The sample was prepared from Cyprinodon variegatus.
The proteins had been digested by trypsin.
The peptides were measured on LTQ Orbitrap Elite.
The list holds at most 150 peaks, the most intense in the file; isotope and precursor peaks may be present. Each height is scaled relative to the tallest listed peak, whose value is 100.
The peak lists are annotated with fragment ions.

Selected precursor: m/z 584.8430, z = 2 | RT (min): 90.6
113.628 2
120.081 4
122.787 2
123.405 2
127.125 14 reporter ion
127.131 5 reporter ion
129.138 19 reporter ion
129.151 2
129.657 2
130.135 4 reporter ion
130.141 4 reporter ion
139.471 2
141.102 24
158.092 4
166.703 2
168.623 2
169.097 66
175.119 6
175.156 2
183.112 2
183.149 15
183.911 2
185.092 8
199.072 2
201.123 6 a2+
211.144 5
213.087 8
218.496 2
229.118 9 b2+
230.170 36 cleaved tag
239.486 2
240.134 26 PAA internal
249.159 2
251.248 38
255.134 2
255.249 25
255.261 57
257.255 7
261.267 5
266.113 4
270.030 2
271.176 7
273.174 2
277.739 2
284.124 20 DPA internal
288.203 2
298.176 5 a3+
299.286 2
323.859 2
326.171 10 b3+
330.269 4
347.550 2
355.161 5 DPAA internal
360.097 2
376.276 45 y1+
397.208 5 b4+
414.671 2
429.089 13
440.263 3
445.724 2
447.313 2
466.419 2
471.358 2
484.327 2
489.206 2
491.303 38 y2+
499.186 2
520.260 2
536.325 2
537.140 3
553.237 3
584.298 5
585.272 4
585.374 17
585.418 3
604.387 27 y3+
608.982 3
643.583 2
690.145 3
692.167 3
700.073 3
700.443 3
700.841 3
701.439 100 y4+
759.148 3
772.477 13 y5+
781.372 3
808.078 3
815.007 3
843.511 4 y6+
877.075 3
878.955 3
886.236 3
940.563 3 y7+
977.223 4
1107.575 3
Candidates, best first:
- IDPAAPLDK[TMT6plex] (0.99)
Modifications: a TMT 6/10/11-plex tag on K9 | Elemental formula: C50[13C]4H90N11[15N]O16 | Calculated mass: 1167.6702 Da | Intensity explained: 47% | Bonds covered: 7 of 8 | Observed mass: 1167.671 Da | Order not shown by the fragments: I1-D2